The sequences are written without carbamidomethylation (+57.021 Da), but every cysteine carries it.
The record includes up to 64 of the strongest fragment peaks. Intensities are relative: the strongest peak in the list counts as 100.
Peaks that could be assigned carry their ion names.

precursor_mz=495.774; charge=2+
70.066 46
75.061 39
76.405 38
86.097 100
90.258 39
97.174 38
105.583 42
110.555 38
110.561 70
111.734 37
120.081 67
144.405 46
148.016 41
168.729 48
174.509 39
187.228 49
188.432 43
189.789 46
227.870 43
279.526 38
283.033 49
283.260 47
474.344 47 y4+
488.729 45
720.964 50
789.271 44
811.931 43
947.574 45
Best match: CVAEGAKKK [60%]
Precursor neutral mass: 989.533 Da

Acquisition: Derived from Sparus aurata. Sample details: material: liver; trial: hypoxia; time: 48 h. Digestion: trypsin. The experiment used Q Exactive as its mass spectrometer.